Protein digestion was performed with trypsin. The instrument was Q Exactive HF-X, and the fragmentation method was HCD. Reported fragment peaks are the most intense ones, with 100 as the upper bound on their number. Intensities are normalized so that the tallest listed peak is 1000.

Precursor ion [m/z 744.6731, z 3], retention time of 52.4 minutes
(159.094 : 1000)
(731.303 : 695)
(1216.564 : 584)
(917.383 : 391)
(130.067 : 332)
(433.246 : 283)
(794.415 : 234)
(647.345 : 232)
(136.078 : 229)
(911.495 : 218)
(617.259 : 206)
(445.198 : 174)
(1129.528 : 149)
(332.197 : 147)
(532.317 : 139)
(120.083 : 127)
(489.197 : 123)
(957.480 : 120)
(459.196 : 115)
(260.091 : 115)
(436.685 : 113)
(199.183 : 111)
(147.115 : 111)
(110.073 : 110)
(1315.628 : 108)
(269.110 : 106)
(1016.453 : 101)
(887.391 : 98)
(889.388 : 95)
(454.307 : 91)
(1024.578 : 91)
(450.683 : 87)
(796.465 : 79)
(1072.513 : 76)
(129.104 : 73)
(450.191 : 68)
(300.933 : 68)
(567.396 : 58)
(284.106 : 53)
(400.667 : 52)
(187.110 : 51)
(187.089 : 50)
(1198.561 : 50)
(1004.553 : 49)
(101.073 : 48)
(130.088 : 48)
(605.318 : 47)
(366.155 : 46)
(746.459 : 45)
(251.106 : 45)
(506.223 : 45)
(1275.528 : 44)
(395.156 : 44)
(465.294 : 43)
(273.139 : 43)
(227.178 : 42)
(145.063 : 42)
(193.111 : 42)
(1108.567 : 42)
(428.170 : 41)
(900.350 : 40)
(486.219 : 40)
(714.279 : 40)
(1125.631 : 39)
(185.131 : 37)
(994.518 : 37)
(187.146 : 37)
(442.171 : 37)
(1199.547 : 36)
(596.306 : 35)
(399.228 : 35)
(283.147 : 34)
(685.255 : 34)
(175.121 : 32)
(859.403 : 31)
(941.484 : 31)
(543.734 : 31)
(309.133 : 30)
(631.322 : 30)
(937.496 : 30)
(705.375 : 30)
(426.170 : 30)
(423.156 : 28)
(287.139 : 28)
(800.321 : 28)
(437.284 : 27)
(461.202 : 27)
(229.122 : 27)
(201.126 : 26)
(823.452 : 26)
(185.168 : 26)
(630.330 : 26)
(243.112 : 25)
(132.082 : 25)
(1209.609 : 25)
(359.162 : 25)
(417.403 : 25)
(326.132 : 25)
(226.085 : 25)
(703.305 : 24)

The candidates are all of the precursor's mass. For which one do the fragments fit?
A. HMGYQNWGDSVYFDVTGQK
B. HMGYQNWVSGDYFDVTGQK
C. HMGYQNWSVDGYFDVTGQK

B (HMGYQNWVSGDYFDVTGQK).

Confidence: 99%
Annotation:
| m/z | ion |
|---|---|
| 101.073 | imm(Q) |
| 110.073 | imm(H) |
| 120.083 | imm(F) |
| 129.104 | y1-H2O |
| 130.088 | y1-NH3 |
| 136.078 | imm(Y) |
| 145.063 | int. SG |
| 147.115 | y1 |
| 159.094 | imm(W) |
| 187.110 | int. VS |
| 201.126 | int. VT |
| 243.112 | int. QN |
| 260.091 | int. SGD |
| 269.110 | b2 |
| 287.139 | int. TGQ |
| 309.133 | b5^2+ |
| 326.132 | b3 |
| 332.197 | y3 |
| 359.162 | int. VSGD |
| 366.155 | b6^2+ |
| 423.156 | int. SGDY |
| 426.170 | int. DYF |
| 433.246 | y4 |
| 450.191 | b7-H2O^2+ |
| 450.683 | b7-NH3^2+ |
| 459.196 | b7^2+ |
| 461.202 | a4 |
| 489.197 | b4 |
| 532.317 | y5 |
| 543.734 | b9-NH3^2+ |
| 617.259 | b5 |
| 647.345 | y6 |
| 703.305 | a6 |
| 714.279 | b6-NH3 |
| 731.303 | b6 |
| 794.415 | y7 |
| 889.388 | a7 |
| 900.350 | b7-NH3 |
| 917.383 | b7 |
| 957.480 | y8 |
| 1016.453 | b8 |
| 1072.513 | y9 |
| 1129.528 | y10 |
| 1198.561 | y11-H2O |
| 1199.547 | y11-NH3 |
| 1216.564 | y11 |
| 1275.528 | b11 |
| 1315.628 | y12 |